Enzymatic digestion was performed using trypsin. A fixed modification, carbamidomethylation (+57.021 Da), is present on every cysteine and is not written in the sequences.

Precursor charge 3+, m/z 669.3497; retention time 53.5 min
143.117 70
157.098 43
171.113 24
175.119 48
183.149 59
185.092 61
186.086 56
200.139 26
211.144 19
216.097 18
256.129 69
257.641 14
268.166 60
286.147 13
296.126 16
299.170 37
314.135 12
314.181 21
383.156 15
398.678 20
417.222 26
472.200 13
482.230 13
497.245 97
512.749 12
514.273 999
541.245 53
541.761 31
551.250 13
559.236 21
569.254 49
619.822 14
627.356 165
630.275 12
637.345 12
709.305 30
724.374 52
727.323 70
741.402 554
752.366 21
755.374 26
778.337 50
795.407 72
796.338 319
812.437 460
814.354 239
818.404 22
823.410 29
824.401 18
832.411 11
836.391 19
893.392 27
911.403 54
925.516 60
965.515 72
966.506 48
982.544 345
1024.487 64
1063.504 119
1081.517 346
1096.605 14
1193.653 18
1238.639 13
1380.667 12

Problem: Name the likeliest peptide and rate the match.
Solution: SPAPSESASPIGIANLPNQR (prob. 0.99)

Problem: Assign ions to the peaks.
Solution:
y(4) 514.273
y(6) 741.402
y(7) 812.437
b(12) 1081.517
y(9) 982.544
b(9)-H2O 796.338
b(9) 814.354
y(5) 627.356
b(12)-H2O 1063.504
y(4)-NH3 497.245
y(9)-NH3 965.515
y(7)-NH3 795.407
b(8) 727.323
int(IG-CO) 143.117
b(3) 256.129
b(11) 1024.487
b(2) 185.092
int(PIG) 268.166
y(8) 925.516
int(PI-CO) 183.149
int(AN) 186.086
b(10) 911.403
y(6)-NH3 724.374
b(6) 569.254
y(1) 175.119
a(2) 157.098
int(IAN) 299.170
b(8)-H2O 709.305
b(10)-H2O 893.392
y(3) 417.222
int(IG) 171.113
int(PSESAS) 559.236
y(5)++ 314.181
int(PI) 211.144
int(PSE-H2O) 296.126
y(4)++ 257.641
int(PSESA) 472.200
b(6)-H2O 551.250
y(2)-NH3 286.147
int(PSE) 314.135

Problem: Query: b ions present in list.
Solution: b2, b3, b6, b8, b9, b10, b11 and b12.

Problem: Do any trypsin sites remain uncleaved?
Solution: None present.

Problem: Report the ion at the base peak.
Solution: That's y(4) at m/z 514.273, in other words the last 4 residues (PNQR), charge 1+.

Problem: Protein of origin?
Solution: Septin-type G domain-containing protein (SMACR_02641, A0A8S9A615), residues 2 to 21.